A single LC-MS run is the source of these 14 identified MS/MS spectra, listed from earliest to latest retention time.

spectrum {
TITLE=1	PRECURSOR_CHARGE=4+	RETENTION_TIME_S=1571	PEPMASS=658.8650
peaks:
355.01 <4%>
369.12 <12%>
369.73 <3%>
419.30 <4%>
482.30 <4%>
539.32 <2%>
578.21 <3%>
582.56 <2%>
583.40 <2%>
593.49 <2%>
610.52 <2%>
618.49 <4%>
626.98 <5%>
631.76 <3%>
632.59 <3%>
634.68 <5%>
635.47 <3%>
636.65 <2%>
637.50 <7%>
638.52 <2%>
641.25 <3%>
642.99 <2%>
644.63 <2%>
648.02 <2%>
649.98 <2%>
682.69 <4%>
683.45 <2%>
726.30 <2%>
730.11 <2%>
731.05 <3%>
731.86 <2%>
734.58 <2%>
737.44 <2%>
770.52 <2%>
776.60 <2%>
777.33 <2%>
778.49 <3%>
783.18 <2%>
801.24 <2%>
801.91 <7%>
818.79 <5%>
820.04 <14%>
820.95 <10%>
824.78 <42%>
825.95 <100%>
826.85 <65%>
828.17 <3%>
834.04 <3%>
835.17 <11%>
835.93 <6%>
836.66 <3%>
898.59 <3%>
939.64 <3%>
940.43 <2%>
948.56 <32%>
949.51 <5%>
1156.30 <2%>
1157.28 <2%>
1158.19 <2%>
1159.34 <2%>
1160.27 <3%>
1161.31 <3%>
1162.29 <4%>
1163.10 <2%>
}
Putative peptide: (tmtpro)-K(tmtpro)PENSAESNTEETK(tmtpro)R
Est. probability: 0.99
Order not shown by the fragments: P2-E3, S5-T10, E12-K14
Ion assignments:
369.12: b1 2+
778.49: y11 2+
820.04: b14 3+
824.78: b10-H2O 2+
834.04: b10 2+
835.17: y12 2+
898.59: b11 2+
948.56: y14 2+

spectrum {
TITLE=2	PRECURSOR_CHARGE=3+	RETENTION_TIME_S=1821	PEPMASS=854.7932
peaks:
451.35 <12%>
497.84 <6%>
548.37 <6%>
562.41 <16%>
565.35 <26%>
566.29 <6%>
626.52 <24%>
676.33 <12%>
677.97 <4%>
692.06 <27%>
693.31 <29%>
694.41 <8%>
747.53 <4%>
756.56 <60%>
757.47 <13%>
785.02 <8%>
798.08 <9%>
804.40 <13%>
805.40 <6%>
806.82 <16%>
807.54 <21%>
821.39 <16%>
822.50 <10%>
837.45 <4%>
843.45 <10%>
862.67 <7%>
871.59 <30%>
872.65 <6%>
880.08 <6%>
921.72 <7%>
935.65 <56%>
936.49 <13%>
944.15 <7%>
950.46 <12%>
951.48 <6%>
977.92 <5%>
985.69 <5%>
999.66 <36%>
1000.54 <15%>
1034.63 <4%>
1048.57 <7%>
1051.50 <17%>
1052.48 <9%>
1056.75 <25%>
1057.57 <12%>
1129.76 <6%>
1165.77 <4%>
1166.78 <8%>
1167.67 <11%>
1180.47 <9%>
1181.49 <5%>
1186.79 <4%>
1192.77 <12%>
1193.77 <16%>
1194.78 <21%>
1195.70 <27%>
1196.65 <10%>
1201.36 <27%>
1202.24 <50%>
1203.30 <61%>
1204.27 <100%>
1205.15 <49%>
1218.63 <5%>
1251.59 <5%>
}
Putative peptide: (tmtpro)-K(tmtpro)QEEQMETEQQNK(tmtpro)
Est. probability: 0.99
Order not shown by the fragments: K1-E3
Ion assignments:
451.35: y1
497.84: b3 2+
548.37: y2-NH3
562.41: b4 2+
565.35: y2
566.29: y2 13C
626.52: b5 2+
676.33: y3-NH3
692.06: b6 2+
693.31: y3
694.41: y3 13C
756.56: b7 2+
785.02: y10 2+
798.08: b8-H2O 2+
804.40: y4-NH3
805.40: y4-NH3 13C
806.82: b8 2+
821.39: y4
822.50: y4 13C
837.45: a2
871.59: b9 2+
935.65: b10 2+
950.46: y5
951.48: y5 13C
999.66: b11 2+
1051.50: y6
1052.48: y6 13C
1056.75: b12 2+
1180.47: y7
1181.49: y7 13C
1251.59: b5

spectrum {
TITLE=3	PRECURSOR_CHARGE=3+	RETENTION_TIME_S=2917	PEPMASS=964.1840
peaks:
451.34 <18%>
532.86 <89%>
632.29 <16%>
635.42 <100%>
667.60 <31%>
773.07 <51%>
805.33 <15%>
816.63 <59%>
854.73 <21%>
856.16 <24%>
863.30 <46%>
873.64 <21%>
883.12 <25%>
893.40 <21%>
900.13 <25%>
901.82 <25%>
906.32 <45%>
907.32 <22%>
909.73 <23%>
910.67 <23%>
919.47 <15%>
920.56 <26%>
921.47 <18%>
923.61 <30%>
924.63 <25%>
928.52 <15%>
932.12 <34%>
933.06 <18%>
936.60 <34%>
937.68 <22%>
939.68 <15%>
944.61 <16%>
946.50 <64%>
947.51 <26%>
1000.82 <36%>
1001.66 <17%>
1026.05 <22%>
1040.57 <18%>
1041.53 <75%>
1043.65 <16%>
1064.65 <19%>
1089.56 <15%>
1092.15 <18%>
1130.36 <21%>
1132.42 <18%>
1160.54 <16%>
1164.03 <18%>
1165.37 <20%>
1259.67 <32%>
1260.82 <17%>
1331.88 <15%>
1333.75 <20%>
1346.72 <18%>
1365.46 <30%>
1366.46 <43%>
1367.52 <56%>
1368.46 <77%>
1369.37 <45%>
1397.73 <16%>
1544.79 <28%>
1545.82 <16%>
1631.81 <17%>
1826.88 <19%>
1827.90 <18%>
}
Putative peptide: (tmtpro)-AGEGSVGGGLAVSPNPGDK(tmtpro)PMTQR
Est. probability: 0.90
Order not shown by the fragments: A1-E3, G4-V6, G9-L10, P14-N15, P16-D18, P20-R24
Ion assignments:
532.86: y6 2+
632.29: y5
667.60: y9 2+
773.07: y11 2+
805.33: b6
816.63: y12 2+
901.82: y14 2+
919.47: b8
1043.65: y18 2+
1064.65: y6
1089.56: b10
1130.36: b19 2+
1160.54: b11
1165.37: y21 2+
1259.67: b12
1260.82: b12 13C
1333.75: y9
1346.72: b13
1544.79: y11
1545.82: y11 13C
1631.81: y12
1826.88: b18
1827.90: b18 13C

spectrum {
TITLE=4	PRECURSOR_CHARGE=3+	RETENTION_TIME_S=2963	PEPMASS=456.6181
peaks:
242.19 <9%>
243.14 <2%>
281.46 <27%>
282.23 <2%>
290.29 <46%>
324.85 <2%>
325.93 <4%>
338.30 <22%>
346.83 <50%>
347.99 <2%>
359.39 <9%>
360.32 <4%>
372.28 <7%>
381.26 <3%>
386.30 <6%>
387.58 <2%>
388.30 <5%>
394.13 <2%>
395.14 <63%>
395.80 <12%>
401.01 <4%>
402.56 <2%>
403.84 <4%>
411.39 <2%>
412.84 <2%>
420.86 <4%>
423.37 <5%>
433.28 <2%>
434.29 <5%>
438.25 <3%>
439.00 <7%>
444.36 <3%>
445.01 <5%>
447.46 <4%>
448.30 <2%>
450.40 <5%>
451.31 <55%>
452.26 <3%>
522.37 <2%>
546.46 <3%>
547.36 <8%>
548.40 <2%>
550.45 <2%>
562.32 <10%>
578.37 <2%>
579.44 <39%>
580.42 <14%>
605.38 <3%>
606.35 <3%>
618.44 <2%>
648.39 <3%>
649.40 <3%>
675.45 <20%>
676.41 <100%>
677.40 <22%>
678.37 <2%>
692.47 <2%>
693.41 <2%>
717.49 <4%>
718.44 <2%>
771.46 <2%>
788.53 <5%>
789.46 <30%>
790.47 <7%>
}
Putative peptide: (tmtpro)-VSSPIEK(tmtpro)
Est. probability: 0.99
Order not shown by the fragments: V1-S3
Ion assignments:
338.30: b4 2+
395.14: b5 2+
395.80: y4 2+
434.29: y1-NH3
451.31: y1
452.26: y1 13C
562.32: y2-H2O
578.37: b3
580.42: y2
675.45: b4
676.41: y3-NH3
677.40: y3-NH3 13C
693.41: y3
788.53: b5

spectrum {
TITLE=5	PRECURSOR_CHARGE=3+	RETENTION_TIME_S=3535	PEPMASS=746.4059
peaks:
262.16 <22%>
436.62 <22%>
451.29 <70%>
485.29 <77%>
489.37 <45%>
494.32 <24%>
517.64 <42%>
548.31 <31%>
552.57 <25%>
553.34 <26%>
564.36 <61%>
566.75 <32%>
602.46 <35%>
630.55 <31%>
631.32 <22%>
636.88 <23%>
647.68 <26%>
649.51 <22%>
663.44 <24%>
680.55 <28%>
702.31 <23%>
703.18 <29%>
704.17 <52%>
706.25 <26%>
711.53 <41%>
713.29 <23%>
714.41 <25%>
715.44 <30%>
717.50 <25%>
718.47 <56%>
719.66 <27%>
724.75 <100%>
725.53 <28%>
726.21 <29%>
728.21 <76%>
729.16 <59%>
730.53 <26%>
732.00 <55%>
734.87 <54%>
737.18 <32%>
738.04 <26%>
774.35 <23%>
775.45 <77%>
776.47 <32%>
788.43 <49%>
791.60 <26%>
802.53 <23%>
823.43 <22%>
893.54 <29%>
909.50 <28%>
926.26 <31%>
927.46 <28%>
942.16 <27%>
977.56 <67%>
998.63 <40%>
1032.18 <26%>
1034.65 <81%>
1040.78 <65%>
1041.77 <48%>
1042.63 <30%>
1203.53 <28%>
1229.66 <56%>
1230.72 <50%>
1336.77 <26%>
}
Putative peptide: (tmtpro)-SYYGPPYAGPGVTHVIVR
Est. probability: 0.99
Order not shown by the fragments: S1-Y3, P5-Y7, P10-G11, V12-V15, I16-V17
Ion assignments:
489.37: y9 2+
517.64: y10 2+
553.34: y11 2+
718.47: b3
719.66: b3 13C
732.00: y14 2+
775.45: b4
776.47: b4 13C
823.43: y7
926.26: b15 2+
977.56: y9
1032.18: b17 2+
1034.65: y10
1203.53: b8

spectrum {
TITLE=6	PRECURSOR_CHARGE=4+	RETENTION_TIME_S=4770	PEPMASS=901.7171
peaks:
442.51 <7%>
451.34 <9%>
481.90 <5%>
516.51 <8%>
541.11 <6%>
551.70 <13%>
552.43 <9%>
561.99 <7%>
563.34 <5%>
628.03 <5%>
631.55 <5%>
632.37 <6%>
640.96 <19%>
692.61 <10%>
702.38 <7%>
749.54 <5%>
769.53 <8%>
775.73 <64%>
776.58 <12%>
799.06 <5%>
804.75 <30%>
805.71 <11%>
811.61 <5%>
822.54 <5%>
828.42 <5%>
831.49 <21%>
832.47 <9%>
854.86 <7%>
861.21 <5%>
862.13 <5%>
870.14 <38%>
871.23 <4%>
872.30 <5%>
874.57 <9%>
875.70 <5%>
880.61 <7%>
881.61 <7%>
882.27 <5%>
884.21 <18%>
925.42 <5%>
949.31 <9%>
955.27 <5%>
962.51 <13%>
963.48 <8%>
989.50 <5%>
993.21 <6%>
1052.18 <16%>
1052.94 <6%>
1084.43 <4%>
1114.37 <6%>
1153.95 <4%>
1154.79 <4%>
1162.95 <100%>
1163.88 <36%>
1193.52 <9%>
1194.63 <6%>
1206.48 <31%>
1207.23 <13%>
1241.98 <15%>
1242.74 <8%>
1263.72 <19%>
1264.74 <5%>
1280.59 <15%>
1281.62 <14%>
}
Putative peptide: (tmtpro)-YYAEMC(cam)ASPDQSDTALLEEELK(tmtpro)K(tmtpro)
Est. probability: 0.99
Order not shown by the fragments: Y1-Y2, M5-C6, D10-S12, D13-L17, E18-K22
Ion assignments:
451.34: y1
631.55: b2
640.96: b8 2+
692.61: y6 2+
702.38: b3
775.73: y15 3+
804.75: y16 3+
831.49: b4
832.47: b4 13C
949.31: y11 2+
962.51: b5 or b14 2+
1114.37: y14 2+
1162.95: y15 2+
1193.52: b7
1194.63: b7 13C
1206.48: y16 2+
1241.98: y17 2+
1280.59: b8
1281.62: b8 13C

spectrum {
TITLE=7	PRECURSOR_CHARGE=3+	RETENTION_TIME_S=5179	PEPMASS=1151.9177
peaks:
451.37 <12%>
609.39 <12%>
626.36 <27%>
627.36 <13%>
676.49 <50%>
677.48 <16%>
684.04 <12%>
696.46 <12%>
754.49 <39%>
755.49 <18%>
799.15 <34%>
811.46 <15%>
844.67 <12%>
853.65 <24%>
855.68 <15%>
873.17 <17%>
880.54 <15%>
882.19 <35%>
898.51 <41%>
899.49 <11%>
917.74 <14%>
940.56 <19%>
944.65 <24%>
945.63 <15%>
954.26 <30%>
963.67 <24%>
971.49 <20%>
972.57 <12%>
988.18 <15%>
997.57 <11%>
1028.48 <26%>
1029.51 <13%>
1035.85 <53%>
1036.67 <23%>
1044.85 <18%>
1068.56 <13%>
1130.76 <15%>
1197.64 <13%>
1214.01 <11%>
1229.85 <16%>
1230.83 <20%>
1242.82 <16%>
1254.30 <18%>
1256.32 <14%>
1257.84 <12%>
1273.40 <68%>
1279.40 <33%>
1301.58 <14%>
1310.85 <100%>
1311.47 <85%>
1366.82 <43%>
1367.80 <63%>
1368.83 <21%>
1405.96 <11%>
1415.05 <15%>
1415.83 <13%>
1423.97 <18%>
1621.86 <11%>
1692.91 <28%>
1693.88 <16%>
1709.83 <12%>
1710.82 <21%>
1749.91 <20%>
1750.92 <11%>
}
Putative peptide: (tmtpro)-M(ox)DQFEGPPPNYINTYPTDLSVGAGPAILR
Est. probability: 0.90
Order not shown by the fragments: M1-E5, P7-Y11, N13-Y15, P16-L19, G22-A23, G24-R29
Ion assignments:
609.39: y6-NH3
626.36: y6
627.36: y6 13C
684.04: y14 2+
754.49: y8
755.49: y8 13C
799.15: b11 2+
853.65: y9
873.17: y17 2+
940.56: y10
954.26: b14-H2O 2+
971.49: b5
972.57: b5 13C
1028.48: b6
1029.51: b6 13C
1035.85: b15-H2O 2+
1044.85: b15 2+
1214.01: y23 2+
1257.84: b19 2+
1301.58: b9-H2O or b20 2+
1366.82: y14
1415.05: b23 2+
1692.91: b12-NH3
1693.88: b12-NH3 13C
1709.83: b12

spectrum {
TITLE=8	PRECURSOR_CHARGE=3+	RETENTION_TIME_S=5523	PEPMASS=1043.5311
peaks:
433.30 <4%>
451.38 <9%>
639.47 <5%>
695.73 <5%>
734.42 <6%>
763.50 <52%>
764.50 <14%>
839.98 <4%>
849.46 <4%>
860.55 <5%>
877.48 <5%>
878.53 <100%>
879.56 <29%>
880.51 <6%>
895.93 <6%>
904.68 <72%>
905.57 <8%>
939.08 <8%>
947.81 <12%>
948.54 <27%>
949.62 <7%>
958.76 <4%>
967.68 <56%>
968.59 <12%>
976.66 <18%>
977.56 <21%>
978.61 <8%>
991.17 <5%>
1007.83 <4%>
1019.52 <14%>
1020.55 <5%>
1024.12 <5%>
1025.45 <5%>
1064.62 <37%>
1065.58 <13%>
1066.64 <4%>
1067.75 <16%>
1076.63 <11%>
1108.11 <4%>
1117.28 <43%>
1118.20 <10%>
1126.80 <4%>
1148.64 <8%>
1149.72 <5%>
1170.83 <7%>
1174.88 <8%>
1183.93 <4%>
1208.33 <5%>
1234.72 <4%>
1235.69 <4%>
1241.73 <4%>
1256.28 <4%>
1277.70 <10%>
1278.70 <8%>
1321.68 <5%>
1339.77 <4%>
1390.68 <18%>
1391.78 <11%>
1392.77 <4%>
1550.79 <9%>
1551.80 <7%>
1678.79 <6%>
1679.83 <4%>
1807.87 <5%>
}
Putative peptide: (tmtpro)-QGMLDVAEELC(cam)QESGLSVDPSQK(tmtpro)
Est. probability: 0.99
Order not shown by the fragments: Q1-L4, P20-Q22
Ion assignments:
451.38: y1
734.42: b4
763.50: y4
764.50: y4 13C
839.98: b12 2+
849.46: b5
860.55: y5-H2O
878.53: y5
879.56: y5 13C
904.68: b13 2+
939.08: b14-H2O 2+
947.81: b14 2+
948.54: b6
949.62: b6 13C
967.68: b15-H2O 2+
976.66: b15 2+
977.56: y6
978.61: y6 13C
991.17: y15 2+
1019.52: b7
1020.55: b7 13C
1024.12: b16-H2O 2+
1064.62: y7
1065.58: y7 13C
1067.75: b17-H2O 2+
1076.63: b17 2+
1117.28: b18-H2O 2+
1148.64: b8
1149.72: b8 13C
1234.72: y9
1235.69: y9 13C
1277.70: b9
1278.70: b9 13C
1321.68: y10
1390.68: b10
1391.78: b10 13C
1550.79: b11
1551.80: b11 13C
1678.79: b12
1679.83: b12 13C
1807.87: b13

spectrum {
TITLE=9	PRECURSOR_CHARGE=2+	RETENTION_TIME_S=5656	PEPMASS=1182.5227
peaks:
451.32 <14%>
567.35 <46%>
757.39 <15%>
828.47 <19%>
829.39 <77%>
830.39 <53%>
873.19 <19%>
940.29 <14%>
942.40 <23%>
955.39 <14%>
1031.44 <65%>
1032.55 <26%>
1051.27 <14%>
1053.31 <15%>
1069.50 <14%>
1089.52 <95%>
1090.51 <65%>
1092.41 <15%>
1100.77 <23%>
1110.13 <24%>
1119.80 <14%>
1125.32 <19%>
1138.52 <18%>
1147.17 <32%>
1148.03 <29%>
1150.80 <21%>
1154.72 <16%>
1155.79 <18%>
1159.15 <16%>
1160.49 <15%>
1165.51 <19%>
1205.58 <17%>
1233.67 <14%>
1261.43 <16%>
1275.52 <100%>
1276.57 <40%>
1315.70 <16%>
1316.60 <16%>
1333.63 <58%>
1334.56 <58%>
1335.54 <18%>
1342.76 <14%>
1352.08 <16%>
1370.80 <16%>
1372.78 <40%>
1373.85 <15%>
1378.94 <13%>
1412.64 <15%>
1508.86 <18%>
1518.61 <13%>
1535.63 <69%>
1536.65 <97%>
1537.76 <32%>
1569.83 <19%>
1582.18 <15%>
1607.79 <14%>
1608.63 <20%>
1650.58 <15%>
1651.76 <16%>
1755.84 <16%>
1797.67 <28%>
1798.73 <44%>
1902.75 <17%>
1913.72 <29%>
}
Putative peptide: (tmtpro)-FDFDSDEDFNAFFNSSR
Est. probability: 0.99
Order not shown by the fragments: F1-D2, S5-D6, F12-R17
Ion assignments:
567.35: b2
757.39: y6
828.47: y7
829.39: b4
830.39: b4 13C
942.40: y8
1031.44: b6
1032.55: b6 13C
1089.52: y9
1090.51: y9 13C
1160.49: b7
1275.52: b8
1276.57: b8 13C
1333.63: y11
1334.56: y11 13C
1518.61: b10-H2O or y13-NH3
1535.63: y13
1536.65: b10
1537.76: b10 13C
1607.79: b11
1650.58: y14
1651.76: y14 13C
1797.67: y15

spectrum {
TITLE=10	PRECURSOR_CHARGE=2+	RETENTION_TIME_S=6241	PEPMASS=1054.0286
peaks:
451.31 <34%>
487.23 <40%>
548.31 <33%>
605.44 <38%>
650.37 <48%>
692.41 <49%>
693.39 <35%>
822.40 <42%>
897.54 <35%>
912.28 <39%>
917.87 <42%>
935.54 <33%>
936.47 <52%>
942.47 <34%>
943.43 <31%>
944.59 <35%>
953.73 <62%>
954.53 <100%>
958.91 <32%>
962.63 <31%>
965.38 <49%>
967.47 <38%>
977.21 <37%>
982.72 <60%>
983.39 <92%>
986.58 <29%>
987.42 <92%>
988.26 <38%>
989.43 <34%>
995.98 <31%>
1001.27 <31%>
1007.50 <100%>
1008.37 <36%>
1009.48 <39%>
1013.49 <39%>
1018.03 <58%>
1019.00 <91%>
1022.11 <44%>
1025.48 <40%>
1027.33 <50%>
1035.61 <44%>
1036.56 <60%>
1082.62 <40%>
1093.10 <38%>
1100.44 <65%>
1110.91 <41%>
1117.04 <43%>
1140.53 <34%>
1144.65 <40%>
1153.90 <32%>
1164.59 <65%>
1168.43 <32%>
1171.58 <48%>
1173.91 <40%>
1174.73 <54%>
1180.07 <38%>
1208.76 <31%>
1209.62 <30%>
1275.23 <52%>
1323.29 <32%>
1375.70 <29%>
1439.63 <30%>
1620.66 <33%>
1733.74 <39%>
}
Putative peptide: (ac)-VDM(ox)GALDNLIANTAYLQAR
Est. probability: 0.90
Order not shown by the fragments: V1-L9, T13-A14, Q17-R19
Ion assignments:
487.23: y4
650.37: y5
822.40: y7
936.47: y8
987.42: b9
988.26: b9 13C
1007.50: y9
1008.37: y9 13C
1100.44: b10
1171.58: b11
1439.63: b14-H2O
1620.66: b15
1733.74: b16

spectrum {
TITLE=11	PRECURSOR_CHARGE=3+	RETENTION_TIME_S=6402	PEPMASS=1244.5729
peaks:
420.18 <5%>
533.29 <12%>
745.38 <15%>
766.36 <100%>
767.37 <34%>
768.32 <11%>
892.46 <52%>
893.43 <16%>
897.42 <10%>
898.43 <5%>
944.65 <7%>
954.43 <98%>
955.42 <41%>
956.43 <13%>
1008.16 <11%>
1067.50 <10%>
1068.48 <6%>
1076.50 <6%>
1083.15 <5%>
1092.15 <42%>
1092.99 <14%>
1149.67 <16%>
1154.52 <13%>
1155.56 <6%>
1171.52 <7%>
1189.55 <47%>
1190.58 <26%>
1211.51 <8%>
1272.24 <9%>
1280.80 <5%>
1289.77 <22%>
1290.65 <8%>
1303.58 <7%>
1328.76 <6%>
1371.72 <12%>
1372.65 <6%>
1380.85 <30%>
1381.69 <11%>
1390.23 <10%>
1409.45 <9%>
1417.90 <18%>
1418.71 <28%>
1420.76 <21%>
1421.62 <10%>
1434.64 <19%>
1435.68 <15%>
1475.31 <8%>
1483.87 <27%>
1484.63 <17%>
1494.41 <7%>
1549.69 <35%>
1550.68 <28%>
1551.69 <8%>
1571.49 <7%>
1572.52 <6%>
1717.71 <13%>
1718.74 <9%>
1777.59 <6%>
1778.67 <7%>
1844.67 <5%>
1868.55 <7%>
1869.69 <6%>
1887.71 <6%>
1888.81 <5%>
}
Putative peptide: (tmtpro)-DLPDFPSINMDPAGLDDEDDTSIGMPSLMYR
Est. probability: 0.99
Order not shown by the fragments: P3-D4, P6-S7, P12-A13, G14-L15, D16-T21, P26-R31
Ion assignments:
420.18: b1
533.29: b2
745.38: b4
766.36: y6
767.37: y6 13C
892.46: b5
893.43: b5 13C
897.42: y7
898.43: y7 13C
944.65: b15 2+
954.43: y8
955.42: y8 13C
1008.16: y18 2+
1067.50: y9
1068.48: y9 13C
1076.50: b7
1083.15: y20-H2O 2+
1092.15: y20 2+
1149.67: y21 2+
1154.52: y10
1155.56: y10 13C
1171.52: b8-H2O
1189.55: b8
1190.58: b8 13C
1272.24: y23 2+
1289.77: b21 2+
1303.58: b9
1328.76: y24 2+
1380.85: b23-H2O 2+
1420.76: y26 2+
1434.64: b10
1435.68: b10 13C
1483.87: b25 2+
1494.41: y27 2+
1549.69: b11
1550.68: b11 13C
1717.71: b13
1718.74: b13 13C
1844.67: y16

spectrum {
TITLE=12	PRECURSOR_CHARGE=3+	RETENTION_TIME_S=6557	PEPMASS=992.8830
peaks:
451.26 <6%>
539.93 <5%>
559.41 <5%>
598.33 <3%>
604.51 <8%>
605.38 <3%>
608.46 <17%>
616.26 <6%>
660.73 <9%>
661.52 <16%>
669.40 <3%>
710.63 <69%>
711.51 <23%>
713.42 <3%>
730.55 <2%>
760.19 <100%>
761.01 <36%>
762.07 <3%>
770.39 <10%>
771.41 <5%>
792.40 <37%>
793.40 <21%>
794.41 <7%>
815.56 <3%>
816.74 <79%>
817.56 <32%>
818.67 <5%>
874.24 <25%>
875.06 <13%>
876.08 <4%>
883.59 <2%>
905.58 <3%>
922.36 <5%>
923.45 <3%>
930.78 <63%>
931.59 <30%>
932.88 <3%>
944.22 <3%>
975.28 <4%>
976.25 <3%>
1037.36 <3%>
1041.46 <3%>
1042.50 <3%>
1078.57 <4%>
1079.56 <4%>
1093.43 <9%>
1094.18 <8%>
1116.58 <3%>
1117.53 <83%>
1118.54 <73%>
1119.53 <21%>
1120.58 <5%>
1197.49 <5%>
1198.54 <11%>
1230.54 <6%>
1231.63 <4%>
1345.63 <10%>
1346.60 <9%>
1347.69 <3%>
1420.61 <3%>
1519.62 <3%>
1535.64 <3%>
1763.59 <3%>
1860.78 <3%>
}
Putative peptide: (tmtpro)-M(ox)VEEIGVELVVLDLPDLPEDK(tmtpro)
Est. probability: 0.90
Order not shown by the fragments: M1-I5, G6-V7, E8-L9, P15-D16, P18-D20
Ion assignments:
451.26: y1
559.41: y7 2+
660.73: b9 2+
710.63: b10 2+
760.19: b11 2+
770.39: y11-H2O 2+
792.40: y4
793.40: y4 13C
816.74: b12 2+
874.24: b13 2+
905.58: y5
922.36: b5
923.45: b5 13C
930.78: b14 2+
1078.57: b7
1093.43: b17 2+
1117.53: y7
1118.54: y7 13C
1230.54: y8
1231.63: y8 13C
1345.63: y9
1346.60: y9 13C

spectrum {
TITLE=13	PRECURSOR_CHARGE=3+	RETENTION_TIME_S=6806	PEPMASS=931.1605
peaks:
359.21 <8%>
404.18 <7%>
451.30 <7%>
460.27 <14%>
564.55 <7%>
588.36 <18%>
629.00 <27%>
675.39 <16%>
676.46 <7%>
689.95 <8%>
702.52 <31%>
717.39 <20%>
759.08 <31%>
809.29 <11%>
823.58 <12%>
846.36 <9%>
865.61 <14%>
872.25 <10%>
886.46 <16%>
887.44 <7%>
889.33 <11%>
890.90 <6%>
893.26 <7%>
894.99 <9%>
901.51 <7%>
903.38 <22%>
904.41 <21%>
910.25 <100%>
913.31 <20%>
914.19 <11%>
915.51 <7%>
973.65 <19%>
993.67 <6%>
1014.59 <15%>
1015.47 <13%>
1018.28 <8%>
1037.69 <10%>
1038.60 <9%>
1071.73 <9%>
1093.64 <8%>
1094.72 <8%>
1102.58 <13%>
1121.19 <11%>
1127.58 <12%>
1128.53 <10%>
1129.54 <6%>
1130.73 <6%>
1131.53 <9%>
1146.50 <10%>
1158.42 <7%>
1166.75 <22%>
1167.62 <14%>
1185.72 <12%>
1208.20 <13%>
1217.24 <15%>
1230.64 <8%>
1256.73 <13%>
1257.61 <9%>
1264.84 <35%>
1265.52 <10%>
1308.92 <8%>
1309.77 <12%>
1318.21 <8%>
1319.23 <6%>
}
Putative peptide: (tmtpro)-VLSAPELLEFLEDQGEEGATLAR
Est. probability: 0.98
Order not shown by the fragments: L2-S3, P5-E6, D13-Q14, L21-R23
Ion assignments:
359.21: y3
404.18: b1
451.30: b6 2+
460.27: y4
588.36: y6
675.39: b4
676.46: b4 13C
702.52: b10 2+
717.39: y7
759.08: b11 2+
823.58: b12 2+
846.36: y8
886.46: y9-NH3
887.44: y9-NH3 13C
889.33: y16 2+
901.51: b6
903.38: y9
973.65: b15 2+
1014.59: b7
1093.64: b17-H2O 2+
1094.72: y20 2+
1102.58: b17 2+
1127.58: b8
1128.53: b8 13C
1131.53: b18 2+
1146.50: y11
1166.75: b19 2+
1185.72: y22-H2O 2+
1208.20: b20-H2O 2+
1217.24: b20 2+
1256.73: b9
1257.61: b9 13C
1264.84: b21-H2O 2+

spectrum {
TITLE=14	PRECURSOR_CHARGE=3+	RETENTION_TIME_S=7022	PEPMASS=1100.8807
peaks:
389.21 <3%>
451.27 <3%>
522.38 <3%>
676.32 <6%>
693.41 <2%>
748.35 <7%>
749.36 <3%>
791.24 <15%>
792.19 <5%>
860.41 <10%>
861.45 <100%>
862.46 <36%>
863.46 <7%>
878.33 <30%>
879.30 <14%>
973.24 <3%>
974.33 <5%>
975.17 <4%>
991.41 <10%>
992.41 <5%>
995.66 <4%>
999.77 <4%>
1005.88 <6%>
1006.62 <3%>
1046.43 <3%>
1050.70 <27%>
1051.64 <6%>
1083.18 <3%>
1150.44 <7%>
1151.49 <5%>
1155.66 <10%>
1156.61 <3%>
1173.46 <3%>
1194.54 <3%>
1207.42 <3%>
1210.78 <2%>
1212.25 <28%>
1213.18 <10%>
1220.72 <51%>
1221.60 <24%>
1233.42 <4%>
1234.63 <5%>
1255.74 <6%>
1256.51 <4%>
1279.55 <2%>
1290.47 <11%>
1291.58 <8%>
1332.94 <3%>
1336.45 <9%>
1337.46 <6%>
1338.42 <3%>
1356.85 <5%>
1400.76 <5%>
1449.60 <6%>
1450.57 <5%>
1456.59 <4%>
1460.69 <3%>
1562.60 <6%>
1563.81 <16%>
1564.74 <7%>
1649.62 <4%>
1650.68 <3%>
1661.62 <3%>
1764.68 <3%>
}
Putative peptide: (tmtpro)-SLQDIPPGTFVC(cam)EYVGELISDSEADVR
Est. probability: 0.90
Order not shown by the fragments: S1-D4, P6-V15, E17-L18, E23-A24, D25-V26
Ion assignments:
389.21: y3
676.32: y6
748.35: b4
749.36: b4 13C
791.24: y7
792.19: y7 13C
860.41: y8-H2O
861.45: b5
862.46: b5 13C
878.33: y8
879.30: y8 13C
991.41: y9
992.41: y9 13C
1005.88: b15 2+
1155.66: b18 2+
1212.25: b19 2+
1220.72: y22 2+
1233.42: y11
1255.74: b20 2+
1290.47: y12
1291.58: y12 13C
1356.85: b22 2+
1456.59: b24 2+
1563.81: b26 2+

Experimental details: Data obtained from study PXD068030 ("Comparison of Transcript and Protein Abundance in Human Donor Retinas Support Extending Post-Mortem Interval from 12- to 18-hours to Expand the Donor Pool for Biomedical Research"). Source organism: Homo sapiens. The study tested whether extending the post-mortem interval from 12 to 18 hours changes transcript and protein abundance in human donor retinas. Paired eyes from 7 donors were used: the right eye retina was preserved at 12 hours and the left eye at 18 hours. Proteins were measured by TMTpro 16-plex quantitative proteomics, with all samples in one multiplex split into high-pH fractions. The sample: material: retina (macular punch inferior to fovea); mixed in multiplex: post-mortem interval 12 h and 18 h, 7 donors; fraction: high pH fraction 24% acetonitrile. Protein cleavage by trypsin. Instrument: Orbitrap Eclipse; fragmentation: CID. Fragment masses are of low resolution, good to about 0.5 m/z.